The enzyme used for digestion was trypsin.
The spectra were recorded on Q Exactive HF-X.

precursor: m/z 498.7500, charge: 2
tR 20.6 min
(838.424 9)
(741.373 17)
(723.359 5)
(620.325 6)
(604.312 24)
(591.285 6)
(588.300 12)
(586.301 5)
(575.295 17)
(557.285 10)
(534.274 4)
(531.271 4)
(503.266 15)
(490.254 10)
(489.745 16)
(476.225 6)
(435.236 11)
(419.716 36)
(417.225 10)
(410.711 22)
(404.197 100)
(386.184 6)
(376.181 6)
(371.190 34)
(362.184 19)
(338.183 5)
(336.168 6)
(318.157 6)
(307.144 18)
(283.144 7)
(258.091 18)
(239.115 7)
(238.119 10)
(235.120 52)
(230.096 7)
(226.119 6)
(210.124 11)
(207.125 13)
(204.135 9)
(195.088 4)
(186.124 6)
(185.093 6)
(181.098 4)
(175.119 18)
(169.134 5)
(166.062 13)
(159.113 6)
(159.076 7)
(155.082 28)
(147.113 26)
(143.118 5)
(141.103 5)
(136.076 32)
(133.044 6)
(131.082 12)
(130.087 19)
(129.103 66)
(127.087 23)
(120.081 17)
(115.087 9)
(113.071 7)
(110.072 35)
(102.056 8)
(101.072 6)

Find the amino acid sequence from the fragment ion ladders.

With a charge of 2+, the precursor at m/z 498.7500 amounts to 995.485 Da as a neutral molecule.

y-ion series, C-terminus onward, starting at 19.018 (water plus a proton):
y1 147.113: +128.095 = K
y2 307.144: +160.031 = C(+57.02)
y3 404.197: +97.053 = P
y4 503.266: +99.069 = V
y5 604.312: +101.046 = T
y6 741.373: +137.061 = H
y7 838.424: +97.051 = P
From: last y ion; to: whole peptide (MH+); difference: 158.07 = maybe A + S, or G + T; order not shown

Result: [158.07 Da]PHTVPC(+57.02)K, incomplete where a mass is shown.

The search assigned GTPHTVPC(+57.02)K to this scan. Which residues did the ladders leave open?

Gap 158.07 -> GT (158.069)
Whole peptide: calculated 995.486 Da, measured 995.485.

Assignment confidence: very strong, 99%
Peaks accounted for: 110.072: H immonium, 129.103: y1-H2O, 130.087: y1-NH3, 131.082: a2, 133.044: C(cam) immonium, 147.113: y1, 159.076: b2, 207.125: int(PH-CO), 230.096: int(PC(+57.02)-CO), 235.120: int(PH), 238.119: b3-H2O, 239.115: int(HT), 258.091: int(PC(+57.02)), 307.144: y2, 318.157: int(TPH-H2O), 336.168: int(TPH), 338.183: int(HTV), 362.184: y6-H2O^2, 371.190: y6^2, 386.184: y3-H2O, 404.197: y3, 410.711: y7-H2O^2, 419.716: y7^2, 435.236: int(PHTV), 476.225: b5-H2O, 489.745: p-H2O^2, 503.266: y4, 575.295: b6-H2O, 586.301: y5-H2O, 604.312: y5, 723.359: y6-H2O, 741.373: y6, 838.424: y7